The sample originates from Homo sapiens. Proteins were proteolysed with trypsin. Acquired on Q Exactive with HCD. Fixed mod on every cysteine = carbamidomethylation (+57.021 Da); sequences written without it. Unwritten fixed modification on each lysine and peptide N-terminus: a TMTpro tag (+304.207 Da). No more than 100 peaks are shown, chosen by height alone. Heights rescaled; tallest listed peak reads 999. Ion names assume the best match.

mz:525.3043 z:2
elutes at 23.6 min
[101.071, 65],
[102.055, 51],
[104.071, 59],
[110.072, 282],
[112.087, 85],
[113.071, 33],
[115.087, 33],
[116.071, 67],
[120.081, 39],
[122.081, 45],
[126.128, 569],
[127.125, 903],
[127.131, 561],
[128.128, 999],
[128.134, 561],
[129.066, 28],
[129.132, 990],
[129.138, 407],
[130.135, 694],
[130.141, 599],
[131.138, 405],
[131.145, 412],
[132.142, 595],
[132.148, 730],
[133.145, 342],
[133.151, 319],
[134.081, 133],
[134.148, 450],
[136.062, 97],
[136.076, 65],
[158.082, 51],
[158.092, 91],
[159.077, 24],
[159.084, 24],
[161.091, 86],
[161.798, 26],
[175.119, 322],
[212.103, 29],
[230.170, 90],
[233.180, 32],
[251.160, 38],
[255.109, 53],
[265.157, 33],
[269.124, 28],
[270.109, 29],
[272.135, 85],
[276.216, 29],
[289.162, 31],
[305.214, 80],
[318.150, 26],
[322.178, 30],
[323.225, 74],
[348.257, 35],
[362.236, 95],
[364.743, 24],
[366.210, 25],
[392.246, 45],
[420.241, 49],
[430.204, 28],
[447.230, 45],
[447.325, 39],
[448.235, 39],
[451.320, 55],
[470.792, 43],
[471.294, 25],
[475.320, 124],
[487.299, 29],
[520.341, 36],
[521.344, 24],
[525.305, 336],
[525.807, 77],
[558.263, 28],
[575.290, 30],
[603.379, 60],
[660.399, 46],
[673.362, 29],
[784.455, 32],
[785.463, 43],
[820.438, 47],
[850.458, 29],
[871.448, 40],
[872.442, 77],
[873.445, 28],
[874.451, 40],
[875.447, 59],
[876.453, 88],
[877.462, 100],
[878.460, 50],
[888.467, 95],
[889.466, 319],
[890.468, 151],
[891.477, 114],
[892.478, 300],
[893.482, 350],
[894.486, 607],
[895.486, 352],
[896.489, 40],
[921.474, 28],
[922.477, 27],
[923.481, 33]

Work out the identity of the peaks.
101.07 = Q immonium, 112.09 = R-NH3 immonium, 126.13 = reporter, 127.13 = reporter, 127.13 = reporter, 128.13 = reporter, 128.13 = reporter, 129.13 = reporter, 129.14 = reporter, 130.14 = reporter, 130.14 = reporter, 131.14 = reporter, 131.15 = reporter, 132.14 = reporter, 132.15 = reporter, 133.15 = reporter, 133.15 = reporter, 134.15 = reporter, 158.09 = y1-NH3, 175.12 = y1, 272.14 = y2-NH3, 289.16 = y2, 305.21 = whole tag, 362.24 = b1, 430.20 = y4-NH3, 447.23 = y4, 447.33 = a2, 475.32 = b2, 525.31 = precursor²⁺, 525.81 = precursor²⁺ iso1, 558.26 = y5-NH3, 575.29 = y5, 603.38 = b3, 660.40 = b4

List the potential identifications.
GLQGTNR
Est. probability: 99%